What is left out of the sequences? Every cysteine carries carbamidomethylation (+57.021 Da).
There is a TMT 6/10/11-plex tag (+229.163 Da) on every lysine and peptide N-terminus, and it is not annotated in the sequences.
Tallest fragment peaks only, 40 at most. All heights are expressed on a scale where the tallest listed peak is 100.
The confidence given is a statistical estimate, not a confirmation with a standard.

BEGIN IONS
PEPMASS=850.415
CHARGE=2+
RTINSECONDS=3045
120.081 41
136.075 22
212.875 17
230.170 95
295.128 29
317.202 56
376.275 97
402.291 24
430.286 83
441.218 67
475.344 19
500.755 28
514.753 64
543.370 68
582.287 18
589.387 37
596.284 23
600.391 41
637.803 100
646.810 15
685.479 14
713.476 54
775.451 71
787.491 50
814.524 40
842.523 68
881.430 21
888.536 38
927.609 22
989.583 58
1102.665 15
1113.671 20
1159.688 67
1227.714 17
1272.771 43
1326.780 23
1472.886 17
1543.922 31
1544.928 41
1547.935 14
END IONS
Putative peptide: DHAGVGDFYTLFE
Confidence in the match: 65%
Also possible: other (prob. 35%)
Ion assignments:
ion	m/z
y2	295.128
b7	881.430
b7^2	441.218
b8^2	514.753
b9^2	596.284
b10^2	646.810
b10-H2O^2	637.803
a1	317.202
F immonium	120.081
Y immonium	136.075
tag ion	230.170

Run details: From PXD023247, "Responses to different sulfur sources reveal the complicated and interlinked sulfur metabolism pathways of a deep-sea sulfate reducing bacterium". Material from Oceanidesulfovibrio marinus was analysed. Sample details: run type: fraction series; strain: CS1; material: cells. enzyme=trypsin. Spectra from Q Exactive Plus, fragmentation method HCD.